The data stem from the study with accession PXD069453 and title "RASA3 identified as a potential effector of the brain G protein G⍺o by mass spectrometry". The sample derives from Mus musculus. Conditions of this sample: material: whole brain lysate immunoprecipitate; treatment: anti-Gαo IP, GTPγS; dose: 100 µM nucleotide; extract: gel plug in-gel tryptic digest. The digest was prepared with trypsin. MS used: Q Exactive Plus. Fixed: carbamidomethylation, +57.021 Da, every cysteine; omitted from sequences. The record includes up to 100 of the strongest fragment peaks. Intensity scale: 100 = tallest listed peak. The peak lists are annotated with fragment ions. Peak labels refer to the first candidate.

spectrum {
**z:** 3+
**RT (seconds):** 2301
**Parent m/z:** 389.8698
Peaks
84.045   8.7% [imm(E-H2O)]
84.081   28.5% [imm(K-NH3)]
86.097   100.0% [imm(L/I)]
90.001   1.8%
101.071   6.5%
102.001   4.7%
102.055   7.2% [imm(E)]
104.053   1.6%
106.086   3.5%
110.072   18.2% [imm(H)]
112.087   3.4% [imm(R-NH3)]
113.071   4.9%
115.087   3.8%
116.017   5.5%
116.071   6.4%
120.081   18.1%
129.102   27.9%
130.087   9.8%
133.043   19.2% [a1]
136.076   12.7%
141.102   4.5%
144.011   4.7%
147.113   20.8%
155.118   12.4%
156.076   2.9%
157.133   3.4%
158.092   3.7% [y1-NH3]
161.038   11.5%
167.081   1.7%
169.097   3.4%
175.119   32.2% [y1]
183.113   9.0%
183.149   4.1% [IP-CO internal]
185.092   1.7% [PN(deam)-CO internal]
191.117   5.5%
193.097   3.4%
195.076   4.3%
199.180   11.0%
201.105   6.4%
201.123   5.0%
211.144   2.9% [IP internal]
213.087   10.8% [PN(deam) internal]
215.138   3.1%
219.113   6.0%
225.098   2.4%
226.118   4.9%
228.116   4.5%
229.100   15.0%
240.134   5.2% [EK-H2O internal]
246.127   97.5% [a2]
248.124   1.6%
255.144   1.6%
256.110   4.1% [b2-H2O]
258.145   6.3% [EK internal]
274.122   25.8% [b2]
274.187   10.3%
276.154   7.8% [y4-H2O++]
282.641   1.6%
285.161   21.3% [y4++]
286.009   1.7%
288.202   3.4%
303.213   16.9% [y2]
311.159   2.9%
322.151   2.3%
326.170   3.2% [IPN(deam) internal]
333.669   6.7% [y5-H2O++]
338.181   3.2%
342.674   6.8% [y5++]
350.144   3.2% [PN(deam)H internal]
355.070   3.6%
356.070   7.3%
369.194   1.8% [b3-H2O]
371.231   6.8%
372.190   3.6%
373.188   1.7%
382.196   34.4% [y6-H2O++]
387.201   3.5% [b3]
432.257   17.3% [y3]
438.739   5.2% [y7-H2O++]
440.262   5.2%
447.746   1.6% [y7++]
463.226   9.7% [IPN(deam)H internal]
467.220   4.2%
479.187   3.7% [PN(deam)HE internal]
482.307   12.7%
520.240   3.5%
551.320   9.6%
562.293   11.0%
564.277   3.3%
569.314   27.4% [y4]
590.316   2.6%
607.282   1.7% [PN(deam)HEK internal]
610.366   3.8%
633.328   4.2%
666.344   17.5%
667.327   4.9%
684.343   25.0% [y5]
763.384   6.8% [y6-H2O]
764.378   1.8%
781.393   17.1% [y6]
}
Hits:
* CIIPN(deam)HEKR, 0.99
Modified residues: deamidation on N5
Elemental formula: C49H82N16O15S
Matched intensity: 61%
Backbone bonds with an ion: 7 of 8
Neutral mass: 1166.588 Da
Residues the ladder does not order: C1-I2